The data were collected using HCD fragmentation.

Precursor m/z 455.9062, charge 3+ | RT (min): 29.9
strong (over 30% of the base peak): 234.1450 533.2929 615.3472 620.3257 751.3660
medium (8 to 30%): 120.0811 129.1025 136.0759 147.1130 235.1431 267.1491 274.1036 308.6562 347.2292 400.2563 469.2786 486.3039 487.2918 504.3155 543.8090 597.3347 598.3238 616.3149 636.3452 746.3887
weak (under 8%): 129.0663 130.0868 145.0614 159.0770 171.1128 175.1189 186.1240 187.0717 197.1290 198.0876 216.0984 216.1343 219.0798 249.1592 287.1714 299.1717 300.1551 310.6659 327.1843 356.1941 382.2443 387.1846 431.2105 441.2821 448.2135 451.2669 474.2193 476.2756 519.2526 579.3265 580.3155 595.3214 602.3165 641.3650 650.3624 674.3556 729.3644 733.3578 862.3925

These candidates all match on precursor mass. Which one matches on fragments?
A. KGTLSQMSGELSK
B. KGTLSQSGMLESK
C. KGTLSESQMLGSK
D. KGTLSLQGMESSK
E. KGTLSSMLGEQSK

Chosen: A (KGTLSQMSGELSK). A count of matched b and y ions gives 15 for A, 9 for B, 6 for C, 6 for D and 6 for E.

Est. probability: 99%
What each peak is:
m/z 129.10: y1-H2O+
m/z 130.09: y1-NH3+
m/z 145.06: internal SG
m/z 147.11: y1+
m/z 159.08: internal GT
m/z 186.12: b2+
m/z 187.07: internal GE
m/z 198.09: internal SQ-H2O
m/z 216.10: internal SQ
m/z 216.13: y2-H2O+
m/z 219.08: internal MS
m/z 234.15: y2+
m/z 235.14: b5-H2O++
m/z 267.15: y5++
m/z 274.10: internal SGE
m/z 287.17: b3+
m/z 299.17: b6-H2O++
m/z 300.16: internal GEL
m/z 310.67: y6++
m/z 347.23: y3+
m/z 382.24: b4-H2O+
m/z 387.18: internal SGEL
m/z 400.26: b4+
m/z 431.21: y8-H2O++
m/z 469.28: b5-H2O+
m/z 476.28: y4+
m/z 487.29: b5+
m/z 533.29: y5+
m/z 597.33: b6-H2O+
m/z 598.32: b6-NH3+
m/z 602.32: y6-H2O+
m/z 615.35: b6+
m/z 620.33: y6+
m/z 729.36: b7-NH3+
m/z 733.36: y7-H2O+
m/z 746.39: b7+
m/z 751.37: y7+
m/z 862.39: y8-NH3+